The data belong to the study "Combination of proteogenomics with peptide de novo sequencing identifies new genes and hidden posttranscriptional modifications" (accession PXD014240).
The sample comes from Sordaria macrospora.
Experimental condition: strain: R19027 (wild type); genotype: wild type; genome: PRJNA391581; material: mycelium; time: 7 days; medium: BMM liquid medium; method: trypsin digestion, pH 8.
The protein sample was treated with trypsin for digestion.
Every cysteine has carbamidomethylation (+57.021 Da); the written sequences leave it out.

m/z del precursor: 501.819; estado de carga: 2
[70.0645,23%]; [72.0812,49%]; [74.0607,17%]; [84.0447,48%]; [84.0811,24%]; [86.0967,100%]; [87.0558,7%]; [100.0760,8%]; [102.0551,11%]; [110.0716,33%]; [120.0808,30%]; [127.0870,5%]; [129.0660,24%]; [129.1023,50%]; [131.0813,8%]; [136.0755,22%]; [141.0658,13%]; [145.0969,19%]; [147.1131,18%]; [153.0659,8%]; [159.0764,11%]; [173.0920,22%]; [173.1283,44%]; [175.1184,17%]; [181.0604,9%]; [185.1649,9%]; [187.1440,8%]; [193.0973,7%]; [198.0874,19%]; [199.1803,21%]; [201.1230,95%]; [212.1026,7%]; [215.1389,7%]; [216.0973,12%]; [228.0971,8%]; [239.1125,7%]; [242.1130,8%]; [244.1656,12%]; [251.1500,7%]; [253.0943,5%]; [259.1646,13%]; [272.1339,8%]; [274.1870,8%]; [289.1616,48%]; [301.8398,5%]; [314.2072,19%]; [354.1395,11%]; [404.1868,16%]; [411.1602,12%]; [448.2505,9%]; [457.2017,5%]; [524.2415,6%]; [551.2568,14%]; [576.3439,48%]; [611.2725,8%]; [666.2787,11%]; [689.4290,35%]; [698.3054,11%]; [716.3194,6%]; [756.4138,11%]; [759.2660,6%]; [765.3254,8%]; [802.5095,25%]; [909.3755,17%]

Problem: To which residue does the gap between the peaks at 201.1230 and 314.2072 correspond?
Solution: Delta = 113.0842; match: leucine or isoleucine (L/I) (residue mass 113.0841).

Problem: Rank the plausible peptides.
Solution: SLLISSVRK
Match probability: 98%

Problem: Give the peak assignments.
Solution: 147.1131 y1; 576.3439 y5; 689.4290 y6; 802.5095 y7; 201.1230 b2; 314.2072 b3; 129.1023 y1-H2O; 173.1283 a2; 72.0812 immonium V; 84.0811 immonium K-NH3; 86.0967 immonium L/I